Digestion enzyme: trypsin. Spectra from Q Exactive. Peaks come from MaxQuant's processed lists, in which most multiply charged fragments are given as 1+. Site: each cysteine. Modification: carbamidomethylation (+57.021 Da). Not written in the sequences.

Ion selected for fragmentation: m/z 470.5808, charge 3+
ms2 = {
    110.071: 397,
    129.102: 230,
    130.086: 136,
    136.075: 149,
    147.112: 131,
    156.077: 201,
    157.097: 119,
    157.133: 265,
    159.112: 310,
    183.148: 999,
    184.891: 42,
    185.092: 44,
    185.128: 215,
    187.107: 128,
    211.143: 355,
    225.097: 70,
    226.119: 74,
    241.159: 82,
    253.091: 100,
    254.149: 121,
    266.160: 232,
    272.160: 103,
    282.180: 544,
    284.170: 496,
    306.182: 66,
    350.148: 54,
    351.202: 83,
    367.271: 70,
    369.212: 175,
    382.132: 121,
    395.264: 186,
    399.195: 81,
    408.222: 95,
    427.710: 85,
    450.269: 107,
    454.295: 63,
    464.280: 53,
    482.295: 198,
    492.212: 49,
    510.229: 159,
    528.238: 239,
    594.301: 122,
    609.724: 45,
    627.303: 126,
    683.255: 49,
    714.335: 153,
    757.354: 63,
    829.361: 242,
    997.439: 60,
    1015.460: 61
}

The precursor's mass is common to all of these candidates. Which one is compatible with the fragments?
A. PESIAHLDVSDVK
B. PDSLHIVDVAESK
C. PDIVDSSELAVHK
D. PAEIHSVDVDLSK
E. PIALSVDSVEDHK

Candidate E.

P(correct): 0.99
Peak assignments:
- immonium H, 110.071
- y1-H2O, 129.102
- y1-NH3, 130.086
- y1, 147.112
- internal-IA-CO, 157.133
- internal-SV-CO, 159.112
- a2, 183.148
- internal-IA, 185.128
- internal-SV, 187.107
- b2, 211.143
- internal-DH-CO, 225.097
- internal-DH, 253.091
- internal-ALS-H2O, 254.149
- y2-H2O, 266.160
- internal-ALS, 272.160
- b3, 282.180
- y2, 284.170
- internal-EDH, 382.132
- b4, 395.264
- y3, 399.195
- b5-H2O, 464.280
- b5, 482.295
- y4-H2O, 510.229
- y4, 528.238
- y5, 627.303
- y6, 714.335
- y7, 829.361
- y9-H2O, 997.439
- y9, 1015.460